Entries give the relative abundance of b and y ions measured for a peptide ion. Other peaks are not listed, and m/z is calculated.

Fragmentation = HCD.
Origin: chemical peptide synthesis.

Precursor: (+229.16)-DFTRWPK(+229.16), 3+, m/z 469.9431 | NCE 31
m=237.1679;h=27 = y2++
m=330.2076;h=3 = y3++
m=345.1971;h=30 = b1
m=375.2108;h=78 = b4++
m=376.2757;h=38 = y1
m=408.2581;h=5 = y4++
m=458.7820;h=5 = y5++
m=468.2505;h=11 = b5++
m=473.3285;h=100 = y2
m=492.2656;h=11 = b2
m=516.7769;h=6 = b6++
m=532.3162;h=60 = y6++
m=593.3132;h=11 = b3
m=659.4078;h=23 = y3

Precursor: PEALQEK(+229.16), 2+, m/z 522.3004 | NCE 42
m=227.1026;h=100 = b2
m=298.1397;h=85 = b3
m=376.2757;h=74 = y1
m=411.2238;h=6 = b4
m=505.3183;h=63 = y2
m=633.3769;h=42 = y3
m=746.4610;h=21 = y4
m=817.4981;h=26 = y5
m=946.5406;h=11 = y6

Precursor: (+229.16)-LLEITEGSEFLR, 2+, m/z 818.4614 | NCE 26
m=175.1190;h=56 = y1
m=288.2030;h=4 = y2
m=343.2543;h=100 = b1
m=435.2714;h=46 = y3
m=456.3383;h=61 = b2
m=585.3809;h=86 = b3
m=698.4650;h=49 = b4
m=708.3675;h=71 = y6
m=799.5127;h=25 = b5
m=837.4101;h=17 = y7
m=928.5552;h=55 = b6
m=938.4578;h=50 = y8
m=985.5767;h=10 = b7
m=1051.5419;h=51 = y9
m=1072.6088;h=9 = b8
m=1180.5845;h=55 = y10
m=1201.6514;h=48 = b9
m=1293.6685;h=87 = y11
m=1348.7197;h=23 = b10
m=1461.8038;h=23 = b11

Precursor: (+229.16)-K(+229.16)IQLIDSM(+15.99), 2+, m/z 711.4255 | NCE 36
m=166.0532;h=13 = y1
m=253.0853;h=10 = y2
m=368.1122;h=3 = y3
m=471.3311;h=73 = b4++
m=527.8730;h=30 = b5++
m=585.3865;h=100 = b6++
m=587.4281;h=11 = b1
m=628.9026;h=18 = b7++
m=700.5121;h=5 = b2
m=828.5707;h=12 = b3
m=941.6548;h=9 = b4
m=1054.7389;h=2 = b5
m=1169.7659;h=7 = b6

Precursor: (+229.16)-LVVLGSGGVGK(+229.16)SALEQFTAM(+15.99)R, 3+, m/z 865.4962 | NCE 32
m=175.1190;h=33 = y1
m=322.1544;h=2 = y2
m=343.2543;h=100 = b1
m=393.1915;h=2 = y3
m=442.3227;h=93 = b2
m=494.2391;h=2 = y4
m=541.3911;h=78 = b3
m=641.3076;h=2 = y5
m=654.4752;h=47 = b4
m=711.4966;h=16 = b5
m=713.4633;h=25 = b11++
m=756.9793;h=15 = b12++
m=769.3661;h=6 = y6
m=792.4979;h=20 = b13++
m=798.5287;h=11 = b6
m=841.9585;h=1 = y13++
m=849.0399;h=18 = b14++
m=855.5501;h=7 = b7
m=870.4692;h=2 = y14++
m=898.4088;h=3 = y7
m=898.9800;h=3 = y15++
m=912.5716;h=16 = b8
m=913.5612;h=38 = b15++
m=942.4960;h=4 = y16++
m=971.0067;h=12 = y17++
m=977.5905;h=21 = b16++
m=1027.5487;h=9 = y18++
m=1051.1248;h=9 = b17++
m=1068.6615;h=3 = b10
m=1077.0829;h=10 = y19++
m=1082.5299;h=3 = y9
m=1101.6486;h=8 = b18++
m=1126.6172;h=10 = y20++
m=1137.1671;h=5 = b19++
m=1169.5619;h=4 = y10
m=1210.6848;h=4 = b20++

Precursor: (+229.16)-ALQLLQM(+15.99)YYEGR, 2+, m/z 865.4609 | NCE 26
m=175.1190;h=24 = y1
m=232.1404;h=100 = y2
m=301.2073;h=82 = b1
m=361.1830;h=15 = y3
m=414.2914;h=79 = b2
m=524.2463;h=22 = y4
m=542.3500;h=71 = b3
m=655.4340;h=71 = b4
m=687.3097;h=24 = y5
m=768.5181;h=70 = b5
m=896.5767;h=52 = b6
m=962.4036;h=40 = y7
m=1043.6121;h=21 = b7
m=1075.4877;h=38 = y8
m=1188.5718;h=33 = y9
m=1206.6754;h=21 = b8
m=1316.6304;h=34 = y10
m=1369.7388;h=15 = b9
m=1429.7144;h=33 = y11
m=1498.7814;h=32 = b10

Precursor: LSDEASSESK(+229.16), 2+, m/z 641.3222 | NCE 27
m=201.1234;h=7 = b2
m=316.1503;h=9 = b3
m=376.2757;h=23 = y1
m=419.2294;h=3 = y6++
m=445.1929;h=21 = b4
m=463.3078;h=61 = y2
m=516.2300;h=24 = b5
m=541.2642;h=7 = y8++
m=584.7802;h=6 = y9++
m=592.3503;h=38 = y3
m=603.2620;h=11 = b6
m=679.3824;h=72 = y4
m=690.2941;h=5 = b7
m=766.4144;h=100 = y5
m=819.3367;h=8 = b8
m=837.4515;h=44 = y6
m=966.4941;h=6 = y7
m=1081.5211;h=8 = y8

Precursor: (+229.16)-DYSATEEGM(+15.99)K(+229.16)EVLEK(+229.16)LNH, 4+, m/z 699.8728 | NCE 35
m=156.0768;h=100 = y1
m=270.1197;h=18 = y2
m=345.1971;h=16 = b1
m=370.7345;h=5 = y4++
m=383.2037;h=6 = y3
m=435.2558;h=3 = y5++
m=491.7978;h=3 = y6++
m=508.2605;h=9 = b2
m=541.3320;h=2 = y7++
m=595.2925;h=17 = b3
m=634.3571;h=2 = y12+++
m=666.3297;h=27 = b4
m=740.4617;h=7 = y4
m=767.3773;h=18 = b5
m=793.8923;h=2 = b10++
m=805.4291;h=9 = b15+++
m=843.1238;h=7 = b16+++
m=858.4136;h=7 = b11++
m=869.5042;h=7 = y5
m=881.1381;h=12 = b17+++
m=886.5107;h=3 = y11++
m=896.4199;h=13 = b6
m=907.9478;h=4 = b12++
m=982.5883;h=8 = y6
m=1025.4625;h=5 = b7
m=1081.6567;h=3 = y7

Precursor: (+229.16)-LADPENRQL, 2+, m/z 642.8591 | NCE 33
m=343.2543;h=8 = b1
m=414.2914;h=6 = b2
m=513.2825;h=12 = b7++
m=529.3184;h=100 = b3
m=530.3045;h=27 = y4
m=577.3118;h=4 = b8++
m=755.4137;h=9 = b5
m=756.3999;h=80 = y6
m=869.4566;h=2 = b6
m=871.4268;h=1 = y7
m=942.4639;h=3 = y8